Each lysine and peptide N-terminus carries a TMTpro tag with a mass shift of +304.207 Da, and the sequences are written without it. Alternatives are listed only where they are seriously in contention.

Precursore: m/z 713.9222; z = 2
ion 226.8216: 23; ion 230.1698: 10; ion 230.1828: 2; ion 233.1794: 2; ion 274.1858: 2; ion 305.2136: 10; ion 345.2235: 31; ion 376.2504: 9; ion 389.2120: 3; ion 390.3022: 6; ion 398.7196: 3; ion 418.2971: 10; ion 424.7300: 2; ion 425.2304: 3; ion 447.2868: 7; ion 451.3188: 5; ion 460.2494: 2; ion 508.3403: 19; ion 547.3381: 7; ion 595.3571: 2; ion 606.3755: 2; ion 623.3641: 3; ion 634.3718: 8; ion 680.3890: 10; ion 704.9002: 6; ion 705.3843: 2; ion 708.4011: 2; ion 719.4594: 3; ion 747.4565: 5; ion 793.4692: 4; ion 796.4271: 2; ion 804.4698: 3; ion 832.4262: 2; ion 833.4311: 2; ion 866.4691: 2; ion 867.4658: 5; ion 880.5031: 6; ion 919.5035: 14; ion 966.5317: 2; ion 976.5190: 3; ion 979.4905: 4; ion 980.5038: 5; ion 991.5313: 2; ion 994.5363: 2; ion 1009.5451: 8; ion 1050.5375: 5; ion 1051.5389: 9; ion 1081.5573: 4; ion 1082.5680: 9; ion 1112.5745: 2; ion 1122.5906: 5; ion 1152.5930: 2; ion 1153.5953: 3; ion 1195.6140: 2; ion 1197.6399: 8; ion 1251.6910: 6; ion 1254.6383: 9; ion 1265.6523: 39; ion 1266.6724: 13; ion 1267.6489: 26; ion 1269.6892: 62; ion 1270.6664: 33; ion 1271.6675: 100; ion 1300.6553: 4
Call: IESLGDGK
Match probability: 0.99
Alternatives: none in contention
Modified residues: only the fixed ones
Calculated mass: 1425.8324 Da
Error: -1.8 ppm
Matched intensity: 21%
Protein: Spb1 gene forserine protease (AJ428902) related protein (Bd2273, Q6MKV4)
Location: 96-103
Taxon: Bdellovibrio bacteriovorus
Precursor neutral mass: 1425.830 Da
Order not fixed by the main ion series: none
Annotated peaks: 305.2136 tag ion, 390.3022 a1, 418.2971 b1, 451.3188 y1, 508.3403 y2, 547.3381 b2, 606.3755 a3, 623.3641 y3, 634.3718 b3, 680.3890 y4, 719.4594 a4, 747.4565 b4, 793.4692 y5, 804.4698 b5, 880.5031 y6, 919.5035 b6, 976.5190 b7, 991.5313 y7-H2O, 1009.5451 y7
Looks chimeric with: AAFNSAVDAVR, charge 2, m/z 712.89; its peaks: 274.1858 y2, 345.2235 y3, 447.2868 b2, 460.2494 y4, 708.4011 b4, 866.4691 b6

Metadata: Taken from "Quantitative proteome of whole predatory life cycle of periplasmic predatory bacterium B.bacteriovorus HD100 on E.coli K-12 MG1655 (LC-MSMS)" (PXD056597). The specimen is from Bdellovibrio bacteriovorus HD100. Sample details: strain: HD100 and K-12 MG1655; material: cell pellet; genotype: wild type; medium: Ca/HEPES buffer. Protease: trypsin. The instrument was Orbitrap Fusion Lumos.